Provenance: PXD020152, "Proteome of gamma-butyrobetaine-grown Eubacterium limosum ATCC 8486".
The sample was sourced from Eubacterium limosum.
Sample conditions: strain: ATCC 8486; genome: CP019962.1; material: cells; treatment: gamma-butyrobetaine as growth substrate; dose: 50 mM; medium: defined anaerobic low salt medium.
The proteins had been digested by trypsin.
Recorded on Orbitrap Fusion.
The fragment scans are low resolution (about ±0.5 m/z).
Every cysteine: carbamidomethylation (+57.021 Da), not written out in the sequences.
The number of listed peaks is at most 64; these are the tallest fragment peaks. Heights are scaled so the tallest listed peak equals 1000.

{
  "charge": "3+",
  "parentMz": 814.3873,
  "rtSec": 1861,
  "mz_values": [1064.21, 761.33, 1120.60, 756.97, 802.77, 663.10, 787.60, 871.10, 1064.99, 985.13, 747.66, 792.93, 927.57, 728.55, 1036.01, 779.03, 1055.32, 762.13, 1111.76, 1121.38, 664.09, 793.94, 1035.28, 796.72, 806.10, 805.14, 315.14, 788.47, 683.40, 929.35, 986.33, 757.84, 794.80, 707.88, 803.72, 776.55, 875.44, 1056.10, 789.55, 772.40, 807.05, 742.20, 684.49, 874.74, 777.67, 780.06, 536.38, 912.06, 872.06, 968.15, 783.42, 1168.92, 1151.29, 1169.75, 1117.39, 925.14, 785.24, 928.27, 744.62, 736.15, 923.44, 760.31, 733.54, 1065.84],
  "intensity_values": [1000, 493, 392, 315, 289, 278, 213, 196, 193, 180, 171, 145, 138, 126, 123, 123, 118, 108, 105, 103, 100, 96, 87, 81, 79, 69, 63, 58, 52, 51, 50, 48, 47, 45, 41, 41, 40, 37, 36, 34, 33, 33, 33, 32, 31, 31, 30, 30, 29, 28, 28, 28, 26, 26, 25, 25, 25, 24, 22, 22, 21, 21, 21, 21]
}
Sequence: NSLGTDIEVGMPENHIWAGGSEK [90%]
PTMs: none
Precursor mass error: +2.9 ppm
Explained intensity: 46%
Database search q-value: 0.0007
Labelled peaks: 663.10: y12(2+), 728.55: y13(2+) +M, 756.97: y14(2+) +G, 871.10: y16(2+) +EV, 927.57: y17(2+) +I, 985.13: y18(2+) +D, 1035.28: y19(2+) +T, 1064.21: y20(2+) +G, 1120.60: y21(2+) +L, 315.14: b3 +NSL, 929.35: b9, 1117.39: b11 +GM, 1111.76: y21-H2O(2+), 683.40: b7-H2O